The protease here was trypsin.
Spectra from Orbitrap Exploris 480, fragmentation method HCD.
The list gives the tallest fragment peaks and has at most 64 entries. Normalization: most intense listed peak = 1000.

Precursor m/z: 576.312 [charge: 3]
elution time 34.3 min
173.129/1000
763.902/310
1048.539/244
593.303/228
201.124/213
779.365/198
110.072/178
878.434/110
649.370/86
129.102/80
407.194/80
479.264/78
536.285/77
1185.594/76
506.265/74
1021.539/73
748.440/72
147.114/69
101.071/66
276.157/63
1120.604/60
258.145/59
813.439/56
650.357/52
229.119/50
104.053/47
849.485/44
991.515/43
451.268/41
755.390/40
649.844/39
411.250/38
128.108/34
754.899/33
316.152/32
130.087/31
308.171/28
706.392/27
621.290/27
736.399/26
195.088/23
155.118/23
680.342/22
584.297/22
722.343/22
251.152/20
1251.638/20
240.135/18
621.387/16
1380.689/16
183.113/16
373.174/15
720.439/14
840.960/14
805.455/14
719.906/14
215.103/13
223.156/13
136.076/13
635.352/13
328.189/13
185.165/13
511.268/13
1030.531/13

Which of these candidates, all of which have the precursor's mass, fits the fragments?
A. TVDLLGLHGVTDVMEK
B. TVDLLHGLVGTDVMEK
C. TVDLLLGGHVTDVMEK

Option B. Matched b and y ions: 16 for A, 20 for B and 14 for C.

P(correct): 0.99
Matched peaks:
a(2)	173.129
y(14) 2+	763.902
y(10)	1048.539
y(11) 2+	593.303
b(2)	201.124
y(7)	779.365
immonium H	110.072
y(8)	878.434
y(1)-H2O	129.102
y(3)	407.194
DLLH internal	479.264
y(11)	1185.594
y(4)	506.265
y(1)	147.114
y(2)	276.157
y(2)-H2O	258.145
y(15) 2+	813.439
DL internal	229.119
immonium M	104.053
b(8)	849.485
y(9)	991.515
y(14)-NH3 2+	755.390
y(12) 2+	649.844
y(14)-H2O 2+	754.899
b(3)	316.152
y(1)-NH3	130.087
LHG internal	308.171
y(13) 2+	706.392
y(5)	621.290
b(7)	736.399
HG internal	195.088
y(11)-H2O 2+	584.297
y(6)	722.343
LH internal	251.152
b(2)-H2O	183.113
VGTD internal	373.174
VD internal	215.103
LH-CO internal	223.156
VDL internal	328.189
y(10)-H2O	1030.531